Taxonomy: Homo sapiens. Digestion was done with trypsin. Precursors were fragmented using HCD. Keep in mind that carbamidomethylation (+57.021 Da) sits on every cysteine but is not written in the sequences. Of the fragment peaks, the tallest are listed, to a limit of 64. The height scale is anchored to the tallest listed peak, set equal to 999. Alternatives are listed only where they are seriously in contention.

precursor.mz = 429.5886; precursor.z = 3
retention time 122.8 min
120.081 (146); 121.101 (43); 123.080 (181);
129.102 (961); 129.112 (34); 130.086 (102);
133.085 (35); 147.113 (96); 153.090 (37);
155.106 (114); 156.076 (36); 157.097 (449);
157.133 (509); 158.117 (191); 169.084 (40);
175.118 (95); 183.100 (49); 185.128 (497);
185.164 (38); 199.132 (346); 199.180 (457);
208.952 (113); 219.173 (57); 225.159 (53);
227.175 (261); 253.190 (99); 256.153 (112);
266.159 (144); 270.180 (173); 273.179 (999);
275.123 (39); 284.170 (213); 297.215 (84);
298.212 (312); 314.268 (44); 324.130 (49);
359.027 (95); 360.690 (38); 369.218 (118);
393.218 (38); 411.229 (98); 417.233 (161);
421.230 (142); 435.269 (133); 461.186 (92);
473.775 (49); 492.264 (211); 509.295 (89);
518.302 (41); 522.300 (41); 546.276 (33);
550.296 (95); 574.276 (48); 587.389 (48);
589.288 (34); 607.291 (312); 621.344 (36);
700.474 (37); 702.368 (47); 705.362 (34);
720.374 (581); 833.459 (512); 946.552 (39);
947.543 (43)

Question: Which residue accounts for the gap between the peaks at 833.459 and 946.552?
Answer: Delta = 113.093; match: leucine or isoleucine (L/I) (residue mass 113.084).

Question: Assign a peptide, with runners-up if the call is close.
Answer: (carb)-IIAILLDAHHK
Assignment confidence: high

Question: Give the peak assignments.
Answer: y1 at 147.113; y2 at 284.170; y3 at 421.230; y4 at 492.264; y5 at 607.291; y6 at 720.374; y6++ at 360.690; y7 at 833.459; y7++ at 417.233; y8 at 946.552; y8++ at 473.775; y9++ at 509.295; b1 at 157.097; b2 at 270.180; y1-NH3 at 130.086; y2-H2O at 266.159; y5-H2O at 589.288; y6-H2O at 702.368; a1 at 129.102; internal IA-CO at 157.133; internal IA at 185.128; internal IL-CO at 199.180; internal IL at 227.175; internal HH at 275.123; internal IAI at 298.212; internal DAH at 324.130; internal DAHH at 461.186

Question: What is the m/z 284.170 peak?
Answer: The peak at m/z 284.170 is assigned to y2, which represents the last 2 residues (HK), charge 1+.

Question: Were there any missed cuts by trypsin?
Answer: None were missed.

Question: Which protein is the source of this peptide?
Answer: Vitamin D3 receptor (VDR, P11473), residues 131 to 141.

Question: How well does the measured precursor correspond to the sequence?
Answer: Compared with the calculated m/z (429.5908), the error amounts to -5.2 ppm.